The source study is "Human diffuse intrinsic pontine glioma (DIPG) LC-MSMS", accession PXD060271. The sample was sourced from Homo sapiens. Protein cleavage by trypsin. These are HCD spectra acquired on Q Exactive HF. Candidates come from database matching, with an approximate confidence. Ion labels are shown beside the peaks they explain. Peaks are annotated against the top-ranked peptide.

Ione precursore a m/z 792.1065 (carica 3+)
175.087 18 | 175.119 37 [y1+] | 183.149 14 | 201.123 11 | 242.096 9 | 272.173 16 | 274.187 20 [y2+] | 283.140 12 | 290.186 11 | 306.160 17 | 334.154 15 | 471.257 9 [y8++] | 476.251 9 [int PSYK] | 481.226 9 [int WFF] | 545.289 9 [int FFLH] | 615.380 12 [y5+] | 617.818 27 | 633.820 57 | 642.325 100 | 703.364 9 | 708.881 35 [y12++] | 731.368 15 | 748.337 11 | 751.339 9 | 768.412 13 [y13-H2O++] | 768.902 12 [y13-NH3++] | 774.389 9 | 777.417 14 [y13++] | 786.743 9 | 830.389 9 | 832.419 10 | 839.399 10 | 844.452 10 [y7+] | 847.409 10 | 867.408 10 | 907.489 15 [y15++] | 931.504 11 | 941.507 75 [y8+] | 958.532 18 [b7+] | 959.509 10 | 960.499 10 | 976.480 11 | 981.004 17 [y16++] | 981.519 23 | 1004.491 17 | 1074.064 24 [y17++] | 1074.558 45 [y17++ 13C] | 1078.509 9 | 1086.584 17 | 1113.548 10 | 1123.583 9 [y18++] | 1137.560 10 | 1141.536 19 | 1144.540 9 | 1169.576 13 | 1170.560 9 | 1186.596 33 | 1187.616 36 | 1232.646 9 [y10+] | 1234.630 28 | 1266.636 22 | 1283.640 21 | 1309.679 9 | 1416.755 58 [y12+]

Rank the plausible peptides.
{"KVWFFLHPSYKPNDLVEVR": "strong, 90%"}

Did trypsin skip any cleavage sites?
1, on the C-terminal side of K1.

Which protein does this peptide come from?
YEATS domain-containing protein 2 (YEATS2, Q9ULM3), residues 253 to 271.

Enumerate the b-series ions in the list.
b7.

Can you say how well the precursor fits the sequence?
Theoretical m/z = 792.0951, thus error = +14.4 ppm.